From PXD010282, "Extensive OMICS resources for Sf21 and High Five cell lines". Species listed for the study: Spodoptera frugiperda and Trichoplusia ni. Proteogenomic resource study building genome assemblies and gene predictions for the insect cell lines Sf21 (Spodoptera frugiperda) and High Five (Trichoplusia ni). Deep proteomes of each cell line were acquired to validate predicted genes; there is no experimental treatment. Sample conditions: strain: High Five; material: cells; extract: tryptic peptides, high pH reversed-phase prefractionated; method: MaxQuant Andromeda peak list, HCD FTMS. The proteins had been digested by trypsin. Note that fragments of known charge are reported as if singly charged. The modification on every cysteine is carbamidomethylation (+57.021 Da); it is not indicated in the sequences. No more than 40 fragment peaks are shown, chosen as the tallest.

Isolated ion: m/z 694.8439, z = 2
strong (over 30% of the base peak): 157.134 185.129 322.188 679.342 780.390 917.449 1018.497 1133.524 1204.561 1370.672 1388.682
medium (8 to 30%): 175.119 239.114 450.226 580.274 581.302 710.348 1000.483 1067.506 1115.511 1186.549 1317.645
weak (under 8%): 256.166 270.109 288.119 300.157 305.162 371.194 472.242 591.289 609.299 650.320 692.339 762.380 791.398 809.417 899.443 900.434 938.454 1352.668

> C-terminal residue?
R = arginine.

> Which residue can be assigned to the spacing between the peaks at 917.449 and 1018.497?
The spacing of 101.048 matches threonine (T), whose residue mass is 101.048.

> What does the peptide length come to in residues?
Number of residues: 12.

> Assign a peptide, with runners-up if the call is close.
ALADTHTVEEFR, probability 0.99

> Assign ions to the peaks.
157.13	a_2
175.12	y_1
185.13	b_2
239.11	int TH
256.17	b_3
270.11	int ADT-H2O
288.12	int ADT
300.16	int LAD
305.16	y_2-NH3
322.19	y_2
371.19	b_4
450.23	y_7-H2O^2+
472.24	b_5
580.27	y_4
581.30	a_6
591.29	b_6-H2O
609.30	b_6
650.32	y_11-H2O^2+
679.34	y_5
692.34	b_7-H2O
710.35	b_7
762.38	y_6-H2O
780.39	y_6
809.42	b_8
899.44	y_7-H2O
917.45	y_7
938.45	b_9
1000.48	y_8-H2O
1018.50	y_8
1067.51	b_10
1115.51	y_9-H2O
1133.52	y_9
1186.55	y_10-H2O
1204.56	y_10
1317.65	y_11
1388.68	precursor

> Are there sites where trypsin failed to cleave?
No site was missed.

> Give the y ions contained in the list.
y1, y2, y4, y5, y6, y7, y8, y9, y10 and y11.

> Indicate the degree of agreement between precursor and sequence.
Computed m/z 694.8439, giving 0.0 ppm error.